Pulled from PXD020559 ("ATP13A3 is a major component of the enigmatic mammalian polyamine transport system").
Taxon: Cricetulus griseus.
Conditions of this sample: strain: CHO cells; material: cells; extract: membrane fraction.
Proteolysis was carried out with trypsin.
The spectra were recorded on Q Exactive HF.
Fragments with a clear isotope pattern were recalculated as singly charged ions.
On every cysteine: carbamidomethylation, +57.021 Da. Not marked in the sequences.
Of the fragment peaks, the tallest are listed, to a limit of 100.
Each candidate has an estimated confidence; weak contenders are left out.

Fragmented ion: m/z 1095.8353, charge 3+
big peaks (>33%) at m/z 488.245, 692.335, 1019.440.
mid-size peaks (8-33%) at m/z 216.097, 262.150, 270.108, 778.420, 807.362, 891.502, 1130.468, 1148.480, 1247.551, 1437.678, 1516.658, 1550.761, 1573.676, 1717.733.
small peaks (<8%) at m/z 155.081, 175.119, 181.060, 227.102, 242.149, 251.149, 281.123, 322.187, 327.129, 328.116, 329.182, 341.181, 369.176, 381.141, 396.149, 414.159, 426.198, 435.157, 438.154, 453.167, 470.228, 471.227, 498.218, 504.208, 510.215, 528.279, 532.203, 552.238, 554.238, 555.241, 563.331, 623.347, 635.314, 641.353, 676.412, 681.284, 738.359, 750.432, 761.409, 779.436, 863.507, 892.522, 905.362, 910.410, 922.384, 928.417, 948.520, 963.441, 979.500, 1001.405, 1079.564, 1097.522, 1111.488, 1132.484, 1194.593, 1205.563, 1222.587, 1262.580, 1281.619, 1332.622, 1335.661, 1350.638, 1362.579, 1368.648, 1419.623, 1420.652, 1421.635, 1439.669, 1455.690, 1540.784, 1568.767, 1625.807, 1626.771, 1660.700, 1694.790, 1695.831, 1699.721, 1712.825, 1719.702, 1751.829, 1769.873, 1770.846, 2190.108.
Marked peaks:
m/z 175.12: y1+ +R
m/z 262.15: y2+ +S
m/z 488.25: y4+ +PE
m/z 635.31: y5+ +F
m/z 692.34: y6+ +G
m/z 807.36: y7+ +D
m/z 922.38: y8+ +D
m/z 1019.44: y9+ +P
m/z 1148.48: y10+ +E
m/z 1247.55: y11+ +V
m/z 1362.58: y12+ +D
m/z 1516.66: y14+ +PG
m/z 1573.68: y15+ +G
m/z 1660.70: y16+ +S
m/z 1717.73: y17+ +G
m/z 216.10: b2+ +SQ
m/z 329.18: b3+ +L
m/z 528.28: b5+ +QA
m/z 641.35: b6+ +L
m/z 778.42: b7+ +H
m/z 891.50: b8+ +I
m/z 948.52: b9+ +G
m/z 1079.56: b10+ +M
m/z 1194.59: b11+ +D
m/z 1281.62: b12+ +S
m/z 1368.65: b13+ +S
m/z 1455.69: b14+ +S
m/z 1568.77: b15+ +I
m/z 1625.81: b16+ +G
m/z 1712.83: b17+ +S
m/z 905.36: y8-NH3+
m/z 1130.47: y10-H2O+
m/z 1699.72: y17-H2O+
m/z 623.35: b6-H2O+
m/z 1350.64: b13-H2O+
m/z 1437.68: b14-H2O+
m/z 1550.76: b15-H2O+
m/z 1751.83: b18-H2O+
m/z 863.51: a8+
m/z 1540.78: a15+
m/z 155.08: int(GP)
m/z 227.10: int(EP)
m/z 242.15: int(QL)
m/z 251.15: int(LH)
m/z 270.11: int(PGD)
m/z 322.19: int(ALH)
m/z 327.13: int(GPGD)
m/z 369.18: int(PGDV)
m/z 498.22: int(PGDVE)
m/z 532.20: int(PDDGF)
Possible identities:
#1 SQLQALHIGMDSSSIGSGPGDVEPDDGFPESR: confident, 99%
Mods: none
Precursor error: -1.5 ppm
Explained intensity: 80%
Backbone bonds with an ion: 27 of 31